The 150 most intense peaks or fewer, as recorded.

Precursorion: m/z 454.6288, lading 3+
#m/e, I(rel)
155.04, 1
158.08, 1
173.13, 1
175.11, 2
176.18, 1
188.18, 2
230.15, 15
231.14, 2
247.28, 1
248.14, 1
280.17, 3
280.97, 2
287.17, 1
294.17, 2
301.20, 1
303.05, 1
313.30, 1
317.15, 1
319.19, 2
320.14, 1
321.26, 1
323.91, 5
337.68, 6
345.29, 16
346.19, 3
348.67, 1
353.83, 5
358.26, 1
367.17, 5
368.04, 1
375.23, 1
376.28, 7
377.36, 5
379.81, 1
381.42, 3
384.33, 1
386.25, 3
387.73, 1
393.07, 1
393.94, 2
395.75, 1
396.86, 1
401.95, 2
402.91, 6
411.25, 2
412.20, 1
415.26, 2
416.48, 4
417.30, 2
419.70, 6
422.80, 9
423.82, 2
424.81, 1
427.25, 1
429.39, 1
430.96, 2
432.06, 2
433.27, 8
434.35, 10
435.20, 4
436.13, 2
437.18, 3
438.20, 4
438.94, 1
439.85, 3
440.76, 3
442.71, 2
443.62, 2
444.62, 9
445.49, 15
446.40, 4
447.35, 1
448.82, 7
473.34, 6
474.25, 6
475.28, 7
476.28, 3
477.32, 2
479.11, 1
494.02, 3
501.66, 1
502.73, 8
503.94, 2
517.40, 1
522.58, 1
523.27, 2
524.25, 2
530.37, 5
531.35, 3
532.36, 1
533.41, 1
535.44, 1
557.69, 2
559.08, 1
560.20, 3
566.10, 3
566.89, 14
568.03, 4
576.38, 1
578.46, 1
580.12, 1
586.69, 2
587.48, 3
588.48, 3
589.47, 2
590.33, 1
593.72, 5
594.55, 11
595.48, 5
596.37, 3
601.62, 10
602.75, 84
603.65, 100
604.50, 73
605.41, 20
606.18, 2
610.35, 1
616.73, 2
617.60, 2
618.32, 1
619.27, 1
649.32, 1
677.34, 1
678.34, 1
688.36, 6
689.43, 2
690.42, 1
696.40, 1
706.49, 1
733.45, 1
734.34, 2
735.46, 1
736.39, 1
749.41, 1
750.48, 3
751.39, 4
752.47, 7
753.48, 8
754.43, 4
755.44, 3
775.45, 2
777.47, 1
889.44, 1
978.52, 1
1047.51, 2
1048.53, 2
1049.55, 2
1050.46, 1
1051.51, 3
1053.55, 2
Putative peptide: [+229.1629]-K[+229.1629]SSAGPK[+229.1629]
Match probability: 0.90
PTMs: a TMT 6/10/11-plex tag on the N-terminus, a TMT 6/10/11-plex tag on K1 and a TMT 6/10/11-plex tag on K7; Formula: C52[13C]12H111N12[15N]3O16; Theoretical neutral mass: 1360.8647 Da; Mass error: -0.1 ppm; Intensity explained: 8%; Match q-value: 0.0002; Neutral mass: 1360.865 Da
Marked peaks: y(1) 376.28; b(5) 2+ 445.49; y(2) 473.34; y(3) 530.37; b(1) 587.48; y(4) 601.62; y(5) 688.36; y(5) 13C 689.43

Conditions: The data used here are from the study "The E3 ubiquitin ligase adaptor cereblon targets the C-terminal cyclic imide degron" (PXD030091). Species in the dataset: Homo sapiens and Bos taurus. Sample details: strain: HEK293T; material: cells. Enzyme: trypsin. The measurements used Orbitrap Fusion Lumos as the mass spectrometer and CID for fragmentation. Fragments were measured at unit resolution, so match them within 0.5 m/z.